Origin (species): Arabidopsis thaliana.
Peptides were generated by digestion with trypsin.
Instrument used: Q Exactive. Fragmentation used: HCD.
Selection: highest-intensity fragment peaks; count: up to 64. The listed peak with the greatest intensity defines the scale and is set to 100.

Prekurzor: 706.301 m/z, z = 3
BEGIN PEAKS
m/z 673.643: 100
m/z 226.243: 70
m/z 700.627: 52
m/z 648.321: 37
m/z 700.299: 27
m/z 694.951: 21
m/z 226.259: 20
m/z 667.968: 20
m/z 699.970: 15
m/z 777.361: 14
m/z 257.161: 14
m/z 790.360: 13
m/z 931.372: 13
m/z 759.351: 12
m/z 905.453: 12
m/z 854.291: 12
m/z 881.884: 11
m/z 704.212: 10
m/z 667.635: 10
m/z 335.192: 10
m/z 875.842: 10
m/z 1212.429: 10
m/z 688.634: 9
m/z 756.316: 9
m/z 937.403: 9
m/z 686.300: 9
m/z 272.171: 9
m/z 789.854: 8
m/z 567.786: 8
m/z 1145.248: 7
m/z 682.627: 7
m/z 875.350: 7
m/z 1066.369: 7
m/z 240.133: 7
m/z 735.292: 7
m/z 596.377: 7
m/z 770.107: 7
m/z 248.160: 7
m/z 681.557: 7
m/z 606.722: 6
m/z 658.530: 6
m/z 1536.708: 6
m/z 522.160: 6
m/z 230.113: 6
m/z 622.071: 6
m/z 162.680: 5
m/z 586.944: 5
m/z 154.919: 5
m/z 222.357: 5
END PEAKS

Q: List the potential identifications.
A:
* KQS[Phospho]DGEEETQKEPSESTK, 99%

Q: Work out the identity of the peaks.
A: 248.160 is y2, 335.192 is y3, 648.321 is y6, 777.361 is y7, 905.453 is y8, 567.786 is y10^2, 789.854 is y14^2, 257.161 is b2, 854.291 is b7, 1212.429 is b10, 606.722 is b10^2, 735.292 is b12^2, 759.351 is y7-H2O, 881.884 is y16-H3PO4^2, 240.133 is b2-NH3, 522.160 is b4-NH3, 756.316 is b7-H3PO4, 1066.369 is b9-H2O, 686.300 is b12-H3PO4^2, 673.643 is parent-H3PO4^3, 700.299 is parent-H2O^3, 700.627 is parent-NH3^3, 230.113 is internal-TQ, 790.360 is y14^2 13C